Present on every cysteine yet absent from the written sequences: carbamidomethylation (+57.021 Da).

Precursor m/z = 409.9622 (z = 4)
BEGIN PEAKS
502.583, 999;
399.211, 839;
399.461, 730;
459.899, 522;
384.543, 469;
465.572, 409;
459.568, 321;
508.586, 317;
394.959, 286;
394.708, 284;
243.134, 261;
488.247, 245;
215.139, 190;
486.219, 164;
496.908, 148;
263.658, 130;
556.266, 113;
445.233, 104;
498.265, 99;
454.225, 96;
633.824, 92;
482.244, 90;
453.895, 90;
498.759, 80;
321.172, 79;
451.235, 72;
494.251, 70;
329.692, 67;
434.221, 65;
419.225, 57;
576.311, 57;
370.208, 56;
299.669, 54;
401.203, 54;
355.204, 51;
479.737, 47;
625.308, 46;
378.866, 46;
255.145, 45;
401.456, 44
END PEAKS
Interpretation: IEQDGVKPEDK(+43.01)AHK
Posterior probability: 85%
Modifications: carbamylation on K11
Formula: C69H113N21O25
Precursor mass error: -1.2 ppm
Intensity explained: 32%
Cleavages seen: 9 of 13
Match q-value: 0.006
From protein: Neuromodulin (Gap43, P06837)
Peak assignments: y(3)+ = 355.204; y(4)++ = 263.658; y(5)++ = 321.172; y(7)++ = 434.221; y(8)++ = 498.265; y(10)++ = 576.311; y(10)+++ = 384.543; y(11)++ = 633.824; y(12)+++ = 465.572; y(13)+++ = 508.586; b(2)+ = 243.134; b(4)+ = 486.219; b(10)++ = 556.266; y(4)-NH3++ = 255.145; y(11)-NH3++ = 625.308; a(2)+ = 215.139

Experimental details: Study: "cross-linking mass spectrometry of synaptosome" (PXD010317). Sample: Mus musculus. Recorded for this sample: run type: fraction series; strain: C57BL/6; material: hippocampus; extract: synaptosome fraction; treatment: DSSO cross-linking; fraction: SCX fraction 17. Enzymatic digestion was performed using trypsin. Acquisition: CID on LTQ Orbitrap Elite.